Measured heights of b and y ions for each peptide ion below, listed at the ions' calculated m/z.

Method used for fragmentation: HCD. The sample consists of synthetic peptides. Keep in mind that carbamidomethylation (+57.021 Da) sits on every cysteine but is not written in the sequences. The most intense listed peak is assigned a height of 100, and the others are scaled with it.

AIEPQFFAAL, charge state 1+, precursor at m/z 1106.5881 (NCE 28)
mz:185.128, int:5, annotation:b2
mz:274.176, int:2, annotation:y3
mz:314.171, int:6, annotation:b3
mz:411.224, int:2, annotation:b4
mz:421.245, int:2, annotation:y4
mz:539.282, int:12, annotation:b5
mz:568.313, int:8, annotation:y5
mz:686.351, int:38, annotation:b6
mz:696.372, int:1, annotation:y6
mz:793.424, int:100, annotation:y7
mz:833.419, int:36, annotation:b7
mz:904.456, int:38, annotation:b8
mz:922.467, int:7, annotation:y8
mz:975.493, int:27, annotation:b9

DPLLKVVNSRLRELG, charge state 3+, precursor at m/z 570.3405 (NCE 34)
mz:213.087, int:12, annotation:b2
mz:326.171, int:18, annotation:b3
mz:439.255, int:3, annotation:b4
mz:522.301, int:7, annotation:y9(2+)
mz:571.836, int:34, annotation:y10(2+)
mz:587.351, int:1, annotation:y5
mz:635.883, int:84, annotation:y11(2+)
mz:692.425, int:100, annotation:y12(2+)
mz:748.967, int:40, annotation:y13(2+)
mz:797.494, int:3, annotation:y14(2+)

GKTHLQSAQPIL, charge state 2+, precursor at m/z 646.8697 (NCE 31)
mz:132.102, int:2, annotation:y1
mz:186.124, int:2, annotation:b2
mz:245.186, int:7, annotation:y2
mz:342.239, int:63, annotation:y3
mz:412.225, int:3, annotation:b8(2+)
mz:424.230, int:3, annotation:b4
mz:470.297, int:2, annotation:y4
mz:476.254, int:48, annotation:b9(2+)
mz:524.780, int:53, annotation:b10(2+)
mz:537.314, int:9, annotation:b5
mz:581.322, int:28, annotation:b11(2+)
mz:665.373, int:9, annotation:b6
mz:752.405, int:5, annotation:b7
mz:823.442, int:11, annotation:b8
mz:951.501, int:100, annotation:b9

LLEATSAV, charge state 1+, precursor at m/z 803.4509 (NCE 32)
mz:118.086, int:2, annotation:y1
mz:189.123, int:15, annotation:y2
mz:227.175, int:100, annotation:b2
mz:276.155, int:11, annotation:y3
mz:356.218, int:75, annotation:b3
mz:377.203, int:12, annotation:y4
mz:427.255, int:37, annotation:b4
mz:448.240, int:6, annotation:y5
mz:528.303, int:12, annotation:b5
mz:577.283, int:3, annotation:y6
mz:615.335, int:7, annotation:b6
mz:686.372, int:5, annotation:b7

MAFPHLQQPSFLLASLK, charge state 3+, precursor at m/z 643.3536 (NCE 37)
mz:147.113, int:43, annotation:y1
mz:203.085, int:100, annotation:b2
mz:260.197, int:27, annotation:y2
mz:347.229, int:65, annotation:y3
mz:350.153, int:18, annotation:b3
mz:418.266, int:73, annotation:y4
mz:488.297, int:11, annotation:y9(2+)
mz:531.350, int:74, annotation:y5
mz:584.265, int:14, annotation:b5
mz:644.434, int:53, annotation:y6
mz:697.349, int:21, annotation:b6
mz:741.427, int:20, annotation:y13(2+)
mz:789.954, int:17, annotation:y14(2+)
mz:791.503, int:43, annotation:y7
mz:825.408, int:26, annotation:b7
mz:878.535, int:41, annotation:y8
mz:899.007, int:4, annotation:y16(2+)
mz:953.466, int:26, annotation:b8
mz:975.587, int:93, annotation:y9
mz:1103.646, int:9, annotation:y10
mz:1137.551, int:4, annotation:b10
mz:1231.704, int:14, annotation:y11
mz:1344.789, int:12, annotation:y12